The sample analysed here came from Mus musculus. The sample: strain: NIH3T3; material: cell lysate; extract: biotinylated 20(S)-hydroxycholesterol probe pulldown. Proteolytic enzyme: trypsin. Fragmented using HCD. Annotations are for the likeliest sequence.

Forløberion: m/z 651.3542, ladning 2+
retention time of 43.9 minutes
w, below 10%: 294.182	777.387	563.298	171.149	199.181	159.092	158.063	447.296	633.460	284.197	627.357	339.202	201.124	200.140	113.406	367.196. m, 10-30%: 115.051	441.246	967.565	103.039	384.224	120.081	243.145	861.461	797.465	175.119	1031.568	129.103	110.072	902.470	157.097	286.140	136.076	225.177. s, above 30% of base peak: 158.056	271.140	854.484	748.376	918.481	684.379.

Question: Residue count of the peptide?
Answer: 11 residues in total.

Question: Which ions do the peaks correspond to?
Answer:
ion	m/z
b1	158.056
b2	271.140
y8-CH4SO	854.484
y6	748.376
y8	918.481
y6-CH4SO	684.379
b4	441.246
y9-CH4SO	967.565
b3	384.224
a2	243.145
y7	861.461
y7-CH4SO	797.465
y1	175.119
y9	1031.568
y4	563.298
int(LLG)	284.197
y5-CH4SO	627.357
b3-NH3	367.196

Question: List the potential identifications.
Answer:
1. (carb)-NLLGLGQQM(ox)LR [high, 90%]

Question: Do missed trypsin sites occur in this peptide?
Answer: Zero missed sites.

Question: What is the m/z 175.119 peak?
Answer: The annotation at m/z 175.119 is y1, which stands for the last residue (R), charge 1+.

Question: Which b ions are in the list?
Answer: b1, b2, b3 and b4.